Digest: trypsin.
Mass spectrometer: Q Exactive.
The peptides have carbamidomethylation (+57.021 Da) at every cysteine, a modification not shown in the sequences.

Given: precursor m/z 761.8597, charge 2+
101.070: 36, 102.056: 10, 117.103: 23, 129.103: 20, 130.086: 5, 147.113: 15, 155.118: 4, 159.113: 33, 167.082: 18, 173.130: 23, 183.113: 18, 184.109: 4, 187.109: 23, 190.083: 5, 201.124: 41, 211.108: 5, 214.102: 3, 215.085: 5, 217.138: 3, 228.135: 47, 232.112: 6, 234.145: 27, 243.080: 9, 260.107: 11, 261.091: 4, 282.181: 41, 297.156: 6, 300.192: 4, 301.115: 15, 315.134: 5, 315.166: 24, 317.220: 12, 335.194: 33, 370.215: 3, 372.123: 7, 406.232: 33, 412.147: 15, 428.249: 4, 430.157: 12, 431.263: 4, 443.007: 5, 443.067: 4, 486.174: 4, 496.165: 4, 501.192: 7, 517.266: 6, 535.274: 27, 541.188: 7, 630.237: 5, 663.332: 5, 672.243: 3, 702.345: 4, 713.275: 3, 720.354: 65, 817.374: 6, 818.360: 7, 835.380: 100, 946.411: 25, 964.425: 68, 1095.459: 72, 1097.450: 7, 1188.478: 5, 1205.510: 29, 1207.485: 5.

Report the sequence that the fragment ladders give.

The precursor has m/z 761.8597 and charge 2+, which gives a neutral mass of 1521.705 Da.

y-ion ladder, read starting at the C-terminus, from H2O plus a proton (19.018):
y1 147.113: +128.095 = K
y2 234.145: +87.032 = S
y3 335.194: +101.049 = T
y4 406.232: +71.038 = A
y5 535.274: +129.042 = E
y6 663.332: +128.058 = Q
y7 720.354: +57.022 = G
y8 835.380: +115.026 = possibly D
y9 964.425: +129.045 = E
y10 1095.459: +131.034 = M
Gap between the last y ion and the whole peptide (MH+): 427.25 = a stretch that the mass alone does not identify

The b series is read from the N-terminus and starts from a proton (1.007):
b2 201.124: +200.117 = possibly L/I + S, or T + V (order not shown)
b3 300.192: +99.068 = V
b4 428.249: +128.057 = Q

Sequence with mass gaps: [200.117]VQME[115.026]GQEATSK.

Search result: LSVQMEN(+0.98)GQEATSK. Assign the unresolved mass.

- LS: calculated 200.116, observed 200.117
- N(+0.98): calculated 115.027, observed 115.026
The whole peptide comes to 1521.698 Da, against 1521.705 measured.

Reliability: 0.99
Ion assignments: y1 +K (147.113); y2 +S (234.145); y3 +T (335.194); y4 +A (406.232); y5 +E (535.274); y6 +Q (663.332); y7 +G (720.354); y8 +N(+0.98) (835.380); y9 +E (964.425); y10 +M (1095.459); b2 +LS (201.124); b3 +V (300.192); b4 +Q (428.249); y1-H2O (129.103); y1-NH3 (130.086); y5-H2O (517.266); y7-H2O (702.345); y8-H2O (817.374); y8-NH3 (818.360); y9-H2O (946.411); y11-H2O (1205.510); b2-H2O (183.113); b3-H2O (282.181); a2 (173.130); internal SV-CO (159.113); internal SV (187.109); internal VQ (228.135); internal QM-CO (232.112); internal ME-H2O (243.080); internal QM (260.107); internal ME (261.091); internal SVQ-H2O (297.156); internal N(+0.98)GQ (301.115); internal SVQ (315.166); internal EN(+0.98)GQ (430.157); imm Q (101.070); imm E (102.056)